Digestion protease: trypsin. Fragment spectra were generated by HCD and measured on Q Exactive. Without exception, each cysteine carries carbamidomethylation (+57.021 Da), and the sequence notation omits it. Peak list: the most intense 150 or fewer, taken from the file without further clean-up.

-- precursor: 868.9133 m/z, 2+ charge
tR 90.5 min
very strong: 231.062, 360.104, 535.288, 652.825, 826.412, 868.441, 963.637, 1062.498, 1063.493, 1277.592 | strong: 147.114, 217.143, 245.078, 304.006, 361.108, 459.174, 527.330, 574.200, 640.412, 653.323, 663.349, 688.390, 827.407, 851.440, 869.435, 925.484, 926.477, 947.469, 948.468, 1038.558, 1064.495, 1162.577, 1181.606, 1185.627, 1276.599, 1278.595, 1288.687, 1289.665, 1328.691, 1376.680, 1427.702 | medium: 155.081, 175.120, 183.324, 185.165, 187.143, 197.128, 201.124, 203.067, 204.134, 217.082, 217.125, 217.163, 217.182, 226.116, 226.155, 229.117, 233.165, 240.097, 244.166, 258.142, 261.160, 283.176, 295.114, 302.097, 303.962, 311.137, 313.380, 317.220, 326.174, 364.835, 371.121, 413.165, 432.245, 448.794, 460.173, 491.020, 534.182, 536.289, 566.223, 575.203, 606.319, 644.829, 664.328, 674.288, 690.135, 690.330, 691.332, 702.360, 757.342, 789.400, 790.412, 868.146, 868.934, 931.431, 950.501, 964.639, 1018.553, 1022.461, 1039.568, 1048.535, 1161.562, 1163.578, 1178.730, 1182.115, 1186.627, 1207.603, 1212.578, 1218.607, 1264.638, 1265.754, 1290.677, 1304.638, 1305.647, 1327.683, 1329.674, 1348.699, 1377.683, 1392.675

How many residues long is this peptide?
16 residues in total.

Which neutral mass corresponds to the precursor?
Taking the proton mass 1.00728 off the m/z and then multiplying by 2 gives 1735.812 Da.

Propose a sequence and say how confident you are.
DEGSYFLVYGAPGFSK
Est. probability: 99%

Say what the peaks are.
* 147.114 = y1
* 535.288 = y5
* 606.319 = y6
* 663.349 = y7
* 826.412 = y8
* 925.484 = y9
* 1038.558 = y10
* 1185.627 = y11
* 1348.699 = y12
* 245.078 = b2
* 302.097 = b3
* 371.121 = b4-H2O
* 534.182 = b5-H2O
* 217.082 = a2
* 536.289 = y5 13C
* 827.407 = y8 13C
* 1039.568 = y10 13C
* 1186.627 = y11 13C
Another precursor seems to contribute: LTEQSNTPLLLPLAAR [z=2] - y1 175.120, y5 527.330, y6 640.412, y9 963.637, y11 1178.730, y12 1265.754